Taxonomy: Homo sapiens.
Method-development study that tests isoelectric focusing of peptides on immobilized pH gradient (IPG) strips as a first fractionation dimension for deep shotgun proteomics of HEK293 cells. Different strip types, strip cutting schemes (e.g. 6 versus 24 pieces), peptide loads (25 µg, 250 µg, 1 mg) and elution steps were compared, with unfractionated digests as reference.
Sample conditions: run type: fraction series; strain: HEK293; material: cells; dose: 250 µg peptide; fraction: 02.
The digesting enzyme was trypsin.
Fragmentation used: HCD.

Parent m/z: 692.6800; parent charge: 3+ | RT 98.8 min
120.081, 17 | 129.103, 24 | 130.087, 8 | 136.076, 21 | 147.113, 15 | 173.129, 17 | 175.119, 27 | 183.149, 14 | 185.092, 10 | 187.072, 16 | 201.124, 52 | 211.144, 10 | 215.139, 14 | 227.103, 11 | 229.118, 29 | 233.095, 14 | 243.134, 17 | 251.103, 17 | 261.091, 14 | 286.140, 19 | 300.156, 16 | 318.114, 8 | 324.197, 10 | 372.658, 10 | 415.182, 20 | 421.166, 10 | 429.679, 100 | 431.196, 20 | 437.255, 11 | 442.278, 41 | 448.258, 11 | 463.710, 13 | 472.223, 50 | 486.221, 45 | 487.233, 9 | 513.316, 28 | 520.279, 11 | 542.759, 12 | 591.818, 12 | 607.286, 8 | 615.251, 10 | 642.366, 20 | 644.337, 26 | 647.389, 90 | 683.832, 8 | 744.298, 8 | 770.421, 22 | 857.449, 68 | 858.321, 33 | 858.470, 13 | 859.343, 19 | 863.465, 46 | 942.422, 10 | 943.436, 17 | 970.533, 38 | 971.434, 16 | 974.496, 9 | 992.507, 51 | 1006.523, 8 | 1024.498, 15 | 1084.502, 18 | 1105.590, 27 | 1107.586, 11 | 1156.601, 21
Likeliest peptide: (carb)-YRHDENILESEPIVYR
How sure: fairly confident, 90%
PTMs: carbamylation on the N-terminus
Molecular formula: C91H138N26O30
Calculated monoisotopic mass: 2075.0072 Da
Matched intensity: 36%
Bonds covered: 8 of 15
Organism: Homo sapiens
Observed mass: 2075.018 Da
Order taken from the database: Y1-E5, S10-E11, P12-I13, V14-Y15
Peaks accounted for: 136.076 is imm. Y, 175.119 is y1, 324.197 is y5 2+, 372.658 is b5 2+, 421.166 is b6-NH3 2+, 429.679 is b6 2+, 437.255 is y3, 486.221 is b7 2+, 542.759 is b8 2+, 607.286 is b9 2+, 647.389 is y5, 863.465 is y7, 943.436 is a7, 971.434 is b7, 974.496 is y8-H2O, 992.507 is y8, 1105.590 is y9